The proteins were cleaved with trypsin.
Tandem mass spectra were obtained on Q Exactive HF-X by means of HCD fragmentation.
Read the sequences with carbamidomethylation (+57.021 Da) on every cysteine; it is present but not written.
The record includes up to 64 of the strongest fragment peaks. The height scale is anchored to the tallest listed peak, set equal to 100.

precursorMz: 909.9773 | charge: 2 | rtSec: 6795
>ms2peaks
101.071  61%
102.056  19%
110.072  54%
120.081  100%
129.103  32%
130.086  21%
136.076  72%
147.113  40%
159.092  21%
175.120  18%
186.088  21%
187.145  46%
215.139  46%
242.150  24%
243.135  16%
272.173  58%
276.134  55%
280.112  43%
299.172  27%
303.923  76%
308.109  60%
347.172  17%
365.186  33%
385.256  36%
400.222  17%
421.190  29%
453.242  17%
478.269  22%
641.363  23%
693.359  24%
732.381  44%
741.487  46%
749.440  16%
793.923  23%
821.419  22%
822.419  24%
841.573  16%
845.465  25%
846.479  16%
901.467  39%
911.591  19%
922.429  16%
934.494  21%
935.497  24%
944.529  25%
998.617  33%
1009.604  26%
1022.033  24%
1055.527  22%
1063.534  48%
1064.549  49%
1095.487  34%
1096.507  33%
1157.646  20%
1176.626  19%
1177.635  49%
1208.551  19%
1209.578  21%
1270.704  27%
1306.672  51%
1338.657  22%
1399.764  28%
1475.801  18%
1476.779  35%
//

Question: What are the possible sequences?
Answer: CFLQNFFINHLLPR (confident)

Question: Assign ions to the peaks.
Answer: 101.07 [imm. Q] | 110.07 [imm. H] | 120.08 [imm. F] | 175.12 [y1] | 272.17 [y2] | 280.11 [a2] | 308.11 [b2] | 385.26 [y3] | 421.19 [b3] | 749.44 [y6] | 901.47 [prec-NH3^2] | 1009.60 [y8] | 1270.70 [y10]
Likely interfering peptide: TLQGLEIELQSQLSMK (2+), giving 147.11 [y1] | 215.14 [b2] | 365.19 [y3] | 400.22 [b4] | 478.27 [y4] | 693.36 [y6] | 821.42 [y7] | 1176.63 [y10]